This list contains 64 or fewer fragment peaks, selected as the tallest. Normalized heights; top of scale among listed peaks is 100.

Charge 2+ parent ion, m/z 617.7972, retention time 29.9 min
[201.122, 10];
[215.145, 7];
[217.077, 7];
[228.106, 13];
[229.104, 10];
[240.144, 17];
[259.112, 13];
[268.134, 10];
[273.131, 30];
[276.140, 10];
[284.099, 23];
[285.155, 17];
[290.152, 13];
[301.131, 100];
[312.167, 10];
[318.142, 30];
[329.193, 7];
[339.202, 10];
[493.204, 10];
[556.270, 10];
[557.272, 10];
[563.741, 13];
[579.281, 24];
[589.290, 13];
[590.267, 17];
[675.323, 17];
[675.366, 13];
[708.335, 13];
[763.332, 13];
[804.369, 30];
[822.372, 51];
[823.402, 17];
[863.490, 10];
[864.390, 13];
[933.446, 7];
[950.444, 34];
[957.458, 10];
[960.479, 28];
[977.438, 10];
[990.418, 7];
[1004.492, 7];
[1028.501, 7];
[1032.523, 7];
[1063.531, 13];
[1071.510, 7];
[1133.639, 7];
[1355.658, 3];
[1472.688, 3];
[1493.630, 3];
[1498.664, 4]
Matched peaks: 579.281 (y5), 290.152 (y5++), 708.335 (y6), 822.372 (y7), 950.444 (y8), 1063.531 (y9), 589.290 (y10++), 285.155 (b3), 804.369 (y7-H2O), 268.134 (b3-NH3)
Peptide call: GNLQNESSVMR - 0.99
Modified residues: none; Chemical formula: C48H83N17O19S; Theoretical neutral mass: 1233.5772 Da; Precursor error: +2.2 ppm; Explained intensity: 28%; Stretches of unproven order: S7-R11

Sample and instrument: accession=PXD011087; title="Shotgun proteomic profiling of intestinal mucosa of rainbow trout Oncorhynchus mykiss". Sample origin: Oncorhynchus mykiss. Proteolysis: trypsin. Instrument of acquisition: TripleTOF 5600.